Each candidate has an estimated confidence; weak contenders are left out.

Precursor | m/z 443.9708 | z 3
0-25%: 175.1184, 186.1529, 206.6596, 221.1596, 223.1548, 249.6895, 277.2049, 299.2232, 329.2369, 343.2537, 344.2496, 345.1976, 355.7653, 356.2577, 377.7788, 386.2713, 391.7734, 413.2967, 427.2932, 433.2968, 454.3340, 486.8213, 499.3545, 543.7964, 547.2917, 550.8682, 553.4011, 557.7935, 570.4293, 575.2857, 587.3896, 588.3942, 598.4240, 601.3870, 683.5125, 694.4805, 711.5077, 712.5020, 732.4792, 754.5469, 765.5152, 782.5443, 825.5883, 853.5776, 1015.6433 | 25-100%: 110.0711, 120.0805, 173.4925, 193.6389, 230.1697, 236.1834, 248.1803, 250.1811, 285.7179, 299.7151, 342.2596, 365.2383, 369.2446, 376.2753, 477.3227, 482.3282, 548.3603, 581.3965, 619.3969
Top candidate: (+229.16)-RLVIAATK(+229.16)
Match probability: 99%
PTMs: a TMT 6/10/11-plex tag on the N-terminus and a TMT 6/10/11-plex tag on K8
Share of listed intensity explained: 48%
Bonds covered: 7 of 7
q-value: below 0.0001
Residues the ladder does not order: none
Fragment assignments: y1 at 376.2753 | y2 at 477.3227 | y3 at 548.3603 | y4 at 619.3969 | y5 at 732.4792 | b1 at 386.2713 | b1^2 at 193.6389 | b2 at 499.3545 | b2^2 at 250.1811 | b3 at 598.4240 | b3^2 at 299.7151 | b4 at 711.5077 | b4^2 at 356.2577 | b5 at 782.5443 | b5^2 at 391.7734 | b6 at 853.5776 | b6^2 at 427.2932 | y4-18 at 601.3870 | b2-17 at 482.3282 | b3-17 at 581.3965 | b4-17 at 694.4805 | b5-17 at 765.5152 | a3 at 570.4293 | a4 at 683.5125 | a5 at 754.5469 | a6 at 825.5883 | tag ion at 230.1697

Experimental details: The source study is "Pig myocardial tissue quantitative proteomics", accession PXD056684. The sample was prepared from Sus scrofa domesticus. Recorded for this sample: strain: Large White; material: myocardial tissue. Proteolysis was carried out with trypsin. Instrument and fragmentation method: Orbitrap Fusion, HCD.